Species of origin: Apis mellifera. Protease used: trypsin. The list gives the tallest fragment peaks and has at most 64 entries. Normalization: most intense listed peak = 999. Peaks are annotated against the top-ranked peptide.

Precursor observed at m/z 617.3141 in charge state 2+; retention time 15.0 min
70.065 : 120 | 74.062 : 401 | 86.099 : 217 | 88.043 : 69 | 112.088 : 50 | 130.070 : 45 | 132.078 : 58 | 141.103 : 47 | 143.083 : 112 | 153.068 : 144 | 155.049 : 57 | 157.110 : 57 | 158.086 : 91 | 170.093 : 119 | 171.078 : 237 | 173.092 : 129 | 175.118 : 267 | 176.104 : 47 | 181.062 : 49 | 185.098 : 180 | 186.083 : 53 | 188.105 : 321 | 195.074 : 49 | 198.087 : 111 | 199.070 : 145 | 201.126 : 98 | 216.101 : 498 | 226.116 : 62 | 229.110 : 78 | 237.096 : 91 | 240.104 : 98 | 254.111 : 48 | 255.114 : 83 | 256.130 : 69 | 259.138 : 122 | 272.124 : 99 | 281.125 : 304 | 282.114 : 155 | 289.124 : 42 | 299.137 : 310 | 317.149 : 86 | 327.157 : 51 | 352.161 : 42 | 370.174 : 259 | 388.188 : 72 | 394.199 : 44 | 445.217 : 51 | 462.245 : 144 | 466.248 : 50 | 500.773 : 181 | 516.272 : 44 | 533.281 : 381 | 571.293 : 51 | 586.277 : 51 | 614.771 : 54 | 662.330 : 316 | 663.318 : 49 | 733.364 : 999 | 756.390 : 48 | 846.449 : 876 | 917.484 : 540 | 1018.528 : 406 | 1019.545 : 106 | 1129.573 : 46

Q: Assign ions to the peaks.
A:
m/z 175.118: y1
m/z 462.245: y3
m/z 533.281: y4
m/z 662.330: y5
m/z 733.364: y6
m/z 846.449: y7
m/z 917.484: y8
m/z 1018.528: y9
m/z 216.101: b2
m/z 317.149: b3
m/z 388.188: b4
m/z 157.110: y1-H2O
m/z 158.086: y1-NH3
m/z 259.138: y2-NH3
m/z 445.217: y3-NH3
m/z 516.272: y4-NH3
m/z 500.773: y9-H2O(2+)
m/z 198.087: b2-H2O
m/z 199.070: b2-NH3
m/z 299.137: b3-H2O
m/z 370.174: b4-H2O
m/z 188.105: a2
m/z 173.092: internal-TA
m/z 254.111: internal-AEA-H2O
m/z 272.124: internal-AEA
m/z 74.062: Imm-T
m/z 86.099: Imm-L/I
m/z 112.088: Imm-R-NH3
m/z 1019.545: y9 isotope

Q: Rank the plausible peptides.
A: NTTAIAEAWTR
Conf.: secure
Lower-ranked matches: none found

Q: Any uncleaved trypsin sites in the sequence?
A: None were missed.

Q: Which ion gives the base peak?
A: m/z 733.364: y6, the last 6 residues (AEAWTR), charge 1+.

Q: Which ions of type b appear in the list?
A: b2, b3 and b4.